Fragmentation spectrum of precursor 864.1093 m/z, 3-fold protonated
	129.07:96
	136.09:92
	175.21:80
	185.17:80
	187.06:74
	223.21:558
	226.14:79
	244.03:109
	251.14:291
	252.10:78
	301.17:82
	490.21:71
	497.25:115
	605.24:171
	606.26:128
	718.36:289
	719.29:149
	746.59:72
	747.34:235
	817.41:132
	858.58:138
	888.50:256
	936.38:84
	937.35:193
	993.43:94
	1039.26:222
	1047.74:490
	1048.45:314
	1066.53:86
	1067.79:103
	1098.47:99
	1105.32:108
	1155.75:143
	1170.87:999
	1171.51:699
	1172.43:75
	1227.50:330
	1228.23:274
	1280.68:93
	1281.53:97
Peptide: HIMDQRPLEEGEGPIAVIMTPTR
Conf.: 99%
Modified residues: none
Molecular formula: C111H184N32O35S2
Calculated monoisotopic mass: 2589.3043 Da
Error: +0.7 ppm
Intensity explained: 60%
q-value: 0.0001
Residues the ladder does not order: Q5-E12, P14-I15, M19-T20, P21-T22
Peak annotations:
	129.07:96 "?"
	136.09:92 "?"
	175.21:80 "y(1)"
	185.17:80 "?"
	187.06:74 "y(3) 2+"
	223.21:558 "a(2)"
	226.14:79 "?"
	244.03:109 "?"
	251.14:291 "b(2)"
	252.10:78 "?"
	301.17:82 "?"
	490.21:71 "?"
	497.25:115 "b(4)"
	605.24:171 "y(5)"
	606.26:128 "?"
	718.36:289 "y(6)"
	719.29:149 "y(6) isotope"
	746.59:72 "?"
	747.34:235 "b(13) 2+"
	817.41:132 "y(7)"
	858.58:138 "?"
	888.50:256 "y(8)"
	936.38:84 "?"
	937.35:193 "b(17) 2+"
	993.43:94 "b(18) 2+"
	1039.26:222 "?"
	1047.74:490 "y(19) 2+"
	1048.45:314 "?"
	1066.53:86 "?"
	1067.79:103 "?"
	1098.47:99 "?"
	1105.32:108 "y(20) 2+"
	1155.75:143 "y(11)"
	1170.87:999 "y(21) 2+"
	1171.51:699 "?"
	1172.43:75 "?"
	1227.50:330 "y(22) 2+"
	1228.23:274 "?"
	1280.68:93 "?"
	1281.53:97 "?"

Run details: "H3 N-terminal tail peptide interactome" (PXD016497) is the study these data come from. This sample is of Xenopus laevis origin. Sample details: material: egg extract; extract: biotinylated H3.3 N-terminal tail peptide pull-down, streptavidin beads. Protein digestion was performed with trypsin. Acquisition details: instrument Orbitrap Fusion, fragmentation HCD. Fragment m/z values are accurate only to about 0.5.